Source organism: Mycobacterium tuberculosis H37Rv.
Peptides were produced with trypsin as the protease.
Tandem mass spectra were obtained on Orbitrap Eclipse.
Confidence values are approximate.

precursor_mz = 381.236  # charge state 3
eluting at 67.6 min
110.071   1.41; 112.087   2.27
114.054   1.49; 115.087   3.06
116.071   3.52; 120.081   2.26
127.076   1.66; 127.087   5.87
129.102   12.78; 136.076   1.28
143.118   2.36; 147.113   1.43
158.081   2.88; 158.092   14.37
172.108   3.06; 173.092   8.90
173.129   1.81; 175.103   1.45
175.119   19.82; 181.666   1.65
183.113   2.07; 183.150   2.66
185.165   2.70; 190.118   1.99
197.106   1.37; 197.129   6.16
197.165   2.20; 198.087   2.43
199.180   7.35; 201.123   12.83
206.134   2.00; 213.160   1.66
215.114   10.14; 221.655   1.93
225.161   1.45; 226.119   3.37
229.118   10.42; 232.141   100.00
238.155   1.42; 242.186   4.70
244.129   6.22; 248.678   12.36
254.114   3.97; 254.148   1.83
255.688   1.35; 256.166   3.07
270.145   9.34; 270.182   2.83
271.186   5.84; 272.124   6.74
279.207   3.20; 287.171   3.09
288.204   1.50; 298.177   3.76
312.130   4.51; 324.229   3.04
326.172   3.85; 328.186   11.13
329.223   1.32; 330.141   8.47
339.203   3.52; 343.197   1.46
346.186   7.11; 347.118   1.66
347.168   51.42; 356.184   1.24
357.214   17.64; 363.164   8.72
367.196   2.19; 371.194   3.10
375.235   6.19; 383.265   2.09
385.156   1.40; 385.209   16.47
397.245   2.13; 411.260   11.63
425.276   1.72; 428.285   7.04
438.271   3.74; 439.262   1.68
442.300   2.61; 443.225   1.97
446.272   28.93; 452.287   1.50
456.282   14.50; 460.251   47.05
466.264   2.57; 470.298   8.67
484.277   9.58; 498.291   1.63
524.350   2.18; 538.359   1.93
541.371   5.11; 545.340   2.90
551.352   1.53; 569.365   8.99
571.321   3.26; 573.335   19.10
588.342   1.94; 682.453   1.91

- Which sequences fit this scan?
  IKDLVIIDGR
Confidence in the match: firm

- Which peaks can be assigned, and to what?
  112.09 immonium R-NH3; 158.09 y1-NH3; 175.12 y1; 185.17 internal LV-CO; 201.12 internal DL-CO; 213.16 internal LV; 215.11 y2-NH3; 225.16 b2-NH3; 229.12 internal DL; 232.14 y2; 242.19 b2; 244.13 internal KD; 287.17 y5(2+); 328.19 internal DLV; 330.14 y3-NH3; 339.20 b3-H2O; 347.17 y3; 357.21 b3; 375.24 precursor-H2O(3+); 442.30 a4; 443.23 y4-NH3; 452.29 b4-H2O; 456.28 internal KDLV; 460.25 y4; 470.30 b4; 541.37 a5; 551.35 b5-H2O; 569.37 b5; 573.34 y5; 682.45 b6

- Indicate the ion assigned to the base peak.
  Identity of m/z 232.141: y2 - the last 2 residues (GR), charge 1+.

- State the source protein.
  Long-chain-fatty-acid--AMP ligase FadD32 (fadD32, O53580), residues 491 to 500.